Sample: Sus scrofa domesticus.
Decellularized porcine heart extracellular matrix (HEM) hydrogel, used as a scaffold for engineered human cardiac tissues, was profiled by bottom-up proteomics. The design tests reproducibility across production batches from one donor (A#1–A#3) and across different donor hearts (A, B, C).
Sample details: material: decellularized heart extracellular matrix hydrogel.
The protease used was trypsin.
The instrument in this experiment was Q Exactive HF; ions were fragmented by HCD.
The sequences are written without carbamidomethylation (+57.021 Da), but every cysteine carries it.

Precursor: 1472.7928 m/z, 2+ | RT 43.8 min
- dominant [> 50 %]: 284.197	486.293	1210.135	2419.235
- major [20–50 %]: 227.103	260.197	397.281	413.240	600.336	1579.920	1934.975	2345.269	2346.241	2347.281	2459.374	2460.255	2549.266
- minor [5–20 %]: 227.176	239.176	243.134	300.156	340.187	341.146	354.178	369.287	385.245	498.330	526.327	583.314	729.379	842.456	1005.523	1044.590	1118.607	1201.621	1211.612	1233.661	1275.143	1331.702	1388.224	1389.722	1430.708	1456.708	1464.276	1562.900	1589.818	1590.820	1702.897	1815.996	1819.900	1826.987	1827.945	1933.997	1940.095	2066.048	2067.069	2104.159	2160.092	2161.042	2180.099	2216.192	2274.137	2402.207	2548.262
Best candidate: GLLIEPAANSYLLAERDIYLENPEIK, 0.99
Modified residues: none | Chemical formula: C134H214N32O42 | Calculated monoisotopic mass: 2943.5593 Da | Error: +4.0 ppm | Explained intensity: 64% | Bond coverage: 16 of 25 | Species: Sus scrofa | Order not fixed by the main ion series: G1-L3, P6-A8, S10-Y11, A14-E15, R16-D17, P23-E24, I25-K26
Assignments:
227.10 internal EP
227.18 internal LL
243.13 internal IE
260.20 y2
284.20 b3
340.19 internal IEP
341.15 internal ENP
354.18 internal PAAN
369.29 a4
397.28 b4
486.29 y4
498.33 a5
526.33 b5
583.31 y5-NH3
600.34 y5
729.38 y6
842.46 y7
1005.52 y8
1118.61 y9
1201.62 y21-NH3^2+
1210.14 y21^2+
1389.72 y11
1464.28 parent-NH3^2+
1589.82 y13
1590.82 y13 iso1
1702.90 y14
1816.00 y15
1826.99 b17
2066.05 y17
2067.07 y17 iso1
2180.10 y18
2216.19 b20
2345.27 b21
2402.21 y21-NH3
2419.24 y21
2548.26 y22
2549.27 y22 iso1